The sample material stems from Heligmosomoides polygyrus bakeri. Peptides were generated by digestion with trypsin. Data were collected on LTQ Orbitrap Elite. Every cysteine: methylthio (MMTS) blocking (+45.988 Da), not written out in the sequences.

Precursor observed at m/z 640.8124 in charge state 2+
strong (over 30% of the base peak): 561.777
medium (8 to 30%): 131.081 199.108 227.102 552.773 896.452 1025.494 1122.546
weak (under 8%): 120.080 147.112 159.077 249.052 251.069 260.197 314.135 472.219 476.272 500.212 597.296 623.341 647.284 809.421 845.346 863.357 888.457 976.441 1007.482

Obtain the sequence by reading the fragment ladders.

The uncharged mass of the precursor at m/z 640.8124 (2+) is 1279.610 Da.

y series, read from the C-terminus, starting from water plus a proton (19.018):
y1 147.112: +128.094 = K
y2 260.197: +113.085 = L/I
y4 476.272: +216.075 = a gap that fits D + T, or E + S (order open)
y5 623.341: +147.069 = F
y6 809.421: +186.080 = W
y7 896.452: +87.031 = S
y8 1025.494: +129.042 = E
y9 1122.546: +97.052 = P
Mass difference, last y ion to MH+: 158.07 = a gap that fits A + S, or G + T (order open)

The steps fix [gap 158.07]PESWF[gap 216.075]LK, where a mass stands for residues that they leave open. Read L as L or I.

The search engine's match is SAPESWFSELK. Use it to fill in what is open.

SA accounts for the 158.07 gap (calc. 158.069).
SE accounts for the 216.075 gap (calc. 216.075).
Its calculated mass is 1279.608 Da, and the precursor gives 1279.610.

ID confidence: confident
Fragment matches: y9(2+) 561.777 | y7 896.452 | PE internal 227.102 | y8 1025.494 | y9 1122.546 | PE-CO internal 199.108 | a2 131.081 | y9-H2O(2+) 552.773 | b2 159.077 | y2 260.197 | y5 623.341 | y6 809.421 | PES internal 314.135 | y1 147.112 | y4 476.272 | y10(2+) 597.296 | y8-H2O 1007.482 | PESW internal 500.212 | PESWF internal 647.284 | F immonium 120.080